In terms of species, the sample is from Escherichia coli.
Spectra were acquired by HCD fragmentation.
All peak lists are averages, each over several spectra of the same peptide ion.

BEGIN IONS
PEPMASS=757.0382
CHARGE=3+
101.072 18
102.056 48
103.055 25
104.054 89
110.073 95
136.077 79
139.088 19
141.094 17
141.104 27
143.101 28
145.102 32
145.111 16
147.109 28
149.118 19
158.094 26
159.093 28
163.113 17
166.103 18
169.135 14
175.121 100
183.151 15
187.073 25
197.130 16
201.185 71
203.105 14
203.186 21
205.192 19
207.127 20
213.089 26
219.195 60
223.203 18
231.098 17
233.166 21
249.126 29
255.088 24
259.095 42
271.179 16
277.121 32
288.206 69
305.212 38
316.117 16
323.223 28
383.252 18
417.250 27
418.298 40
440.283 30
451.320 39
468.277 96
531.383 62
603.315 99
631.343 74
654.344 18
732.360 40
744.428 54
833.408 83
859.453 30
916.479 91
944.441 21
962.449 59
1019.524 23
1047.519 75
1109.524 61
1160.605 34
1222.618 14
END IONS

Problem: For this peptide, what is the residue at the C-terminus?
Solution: R (arginine).

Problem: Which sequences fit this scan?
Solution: [+304.2054]-YYLN[+0.9840]GMLFETEGEELR
Chance of being right: 99%
Could also be: none in contention

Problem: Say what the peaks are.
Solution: y1 at 175.121; y5 at 603.315; b1 at 468.277; b5 at 916.479; imm M at 104.054; y7 at 833.408; imm Y at 136.077; b6 at 1047.519; b2 at 631.343; y2 at 288.206; y9 at 1109.524; y8 at 962.449; b3 at 744.428; imm E at 102.056; int. EE at 259.095; y6 at 732.360; intact tag at 305.212; b7 at 1160.605; int. FE at 277.121; a1 at 440.283; b4 at 859.453; int. FE-CO at 249.126; y3 at 417.250; int. ET-H2O at 213.089; y1-NH3 at 158.094; int. EG at 187.073; a6 at 1019.524; y8-H2O at 944.441; int. ET at 231.098; int. EGE at 316.117; y2-NH3 at 271.179; int. ET-CO at 203.105